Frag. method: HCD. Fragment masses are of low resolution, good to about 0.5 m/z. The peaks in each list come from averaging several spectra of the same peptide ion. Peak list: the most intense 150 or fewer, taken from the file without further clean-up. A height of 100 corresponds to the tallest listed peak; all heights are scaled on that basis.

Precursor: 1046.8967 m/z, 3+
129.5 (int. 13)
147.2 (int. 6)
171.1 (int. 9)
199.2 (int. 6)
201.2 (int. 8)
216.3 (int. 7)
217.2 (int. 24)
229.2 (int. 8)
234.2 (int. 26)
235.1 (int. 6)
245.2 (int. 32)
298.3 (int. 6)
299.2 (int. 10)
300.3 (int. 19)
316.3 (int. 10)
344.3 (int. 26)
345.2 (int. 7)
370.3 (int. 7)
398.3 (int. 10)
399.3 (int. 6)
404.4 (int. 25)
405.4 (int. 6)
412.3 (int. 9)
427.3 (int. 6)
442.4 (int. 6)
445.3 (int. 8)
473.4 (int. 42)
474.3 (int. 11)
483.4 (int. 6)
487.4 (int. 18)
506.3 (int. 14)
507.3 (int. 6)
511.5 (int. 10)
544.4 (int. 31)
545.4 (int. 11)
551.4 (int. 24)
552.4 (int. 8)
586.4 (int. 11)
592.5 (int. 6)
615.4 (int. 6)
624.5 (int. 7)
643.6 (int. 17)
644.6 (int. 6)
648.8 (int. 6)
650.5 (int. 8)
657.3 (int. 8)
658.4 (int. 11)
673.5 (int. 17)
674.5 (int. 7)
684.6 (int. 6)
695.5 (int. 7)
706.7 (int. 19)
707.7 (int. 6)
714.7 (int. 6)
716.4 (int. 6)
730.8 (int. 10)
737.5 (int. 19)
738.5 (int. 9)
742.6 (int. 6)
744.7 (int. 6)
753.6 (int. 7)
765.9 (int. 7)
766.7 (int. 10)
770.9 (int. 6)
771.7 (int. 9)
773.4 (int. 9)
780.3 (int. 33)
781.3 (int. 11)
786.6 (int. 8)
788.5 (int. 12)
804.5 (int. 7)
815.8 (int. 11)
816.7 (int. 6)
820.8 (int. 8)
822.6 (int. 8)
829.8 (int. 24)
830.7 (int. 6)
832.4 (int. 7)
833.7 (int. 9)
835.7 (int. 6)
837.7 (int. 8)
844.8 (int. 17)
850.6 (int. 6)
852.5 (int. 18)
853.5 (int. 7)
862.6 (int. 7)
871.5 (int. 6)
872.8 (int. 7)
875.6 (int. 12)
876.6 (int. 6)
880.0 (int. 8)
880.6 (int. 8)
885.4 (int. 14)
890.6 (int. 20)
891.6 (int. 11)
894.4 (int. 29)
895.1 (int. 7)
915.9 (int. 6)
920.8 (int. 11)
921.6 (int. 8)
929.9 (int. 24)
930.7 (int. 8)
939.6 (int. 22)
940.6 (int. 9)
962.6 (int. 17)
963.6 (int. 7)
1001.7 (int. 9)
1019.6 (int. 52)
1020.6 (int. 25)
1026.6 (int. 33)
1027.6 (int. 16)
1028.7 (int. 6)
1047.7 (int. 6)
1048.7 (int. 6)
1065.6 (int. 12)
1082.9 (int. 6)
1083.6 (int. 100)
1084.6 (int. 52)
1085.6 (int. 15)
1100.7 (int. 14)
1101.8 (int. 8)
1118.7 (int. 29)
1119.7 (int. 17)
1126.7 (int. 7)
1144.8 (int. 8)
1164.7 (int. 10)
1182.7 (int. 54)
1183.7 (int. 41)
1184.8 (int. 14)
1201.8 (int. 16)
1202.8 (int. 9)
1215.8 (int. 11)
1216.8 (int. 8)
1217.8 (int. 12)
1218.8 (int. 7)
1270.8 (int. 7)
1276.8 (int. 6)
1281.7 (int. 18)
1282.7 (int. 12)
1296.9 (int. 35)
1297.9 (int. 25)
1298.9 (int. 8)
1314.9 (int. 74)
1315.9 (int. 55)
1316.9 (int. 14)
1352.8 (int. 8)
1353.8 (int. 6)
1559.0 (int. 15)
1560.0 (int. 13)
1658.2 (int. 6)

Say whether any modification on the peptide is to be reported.
Yes. What should be reported: oxidation on M27.

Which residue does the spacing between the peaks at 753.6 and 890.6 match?
A difference of 137.0 is observed; it matches histidine (H), residue mass 137.1.

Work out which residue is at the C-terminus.
Lysine, symbol K.

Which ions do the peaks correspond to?
y1 +K (147.2), y2 +S (234.2), y4 +GL (404.4), y5 +M(ox) (551.4), y6 +V (650.5), y7 +S (737.5), y8 +D (852.5), y9 +S (939.6), y10 +S (1026.6), y11 +G (1083.6), y12 +V (1182.7), y13 +V (1281.7), y14 +A (1352.8), b2 +VA (171.1), b5 +GGL (398.3), b6 +L (511.5), b7 +L (624.5), b8 +E (753.6), b9 +H (890.6), b14 2+ (706.7), b15 +F (1559.0), b15 2+ (780.3), b16 +V (1658.2), b16 2+ (829.8), b17 2+ +E (894.4), b18 2+ +A (929.9), y2-H2O (216.3), y2-NH3 (217.2), y11-H2O (1065.6), y12-H2O (1164.7), b13-H2O (1296.9), b16-H2O 2+ (820.8), b18-H2O 2+ (920.8), a5 (370.3), a6 (483.4), b20-H2O 2+ or y20 2+ (1019.6), b11 or b22 2+ (1100.7), b12 or b24 2+ (1201.8), b13 or y25 2+ (1314.9), y4 isotope (405.4), y5 isotope (552.4), y7 isotope (738.5), y8 isotope (853.5), b9 isotope (891.6), y9 isotope (940.6), y10 isotope (1027.6), y11 isotope (1084.6), y12 isotope (1183.7), y13 isotope (1282.7), b13-H2O isotope (1297.9), y14 isotope (1353.8), b15 isotope (1560.0)

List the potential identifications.
1. VAGGLLLEHPLTLPFVEAVVGSSDSVM(ox)GLSK - 0.99

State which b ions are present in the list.
b2, b5, b6, b7, b8, b9, b14, b15, b16, b17 and b18.

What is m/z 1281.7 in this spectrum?
mz=1281.7; ion=y13; description=the last 13 residues (VVGSSDSVMGLSK), charge 1+

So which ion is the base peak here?
m/z 1083.6 is labelled y11, which refers to the last 11 residues (GSSDSVMGLSK), charge 1+.

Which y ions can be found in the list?
y1, y2, y4, y5, y6, y7, y8, y9, y10, y11, y12, y13 and y14.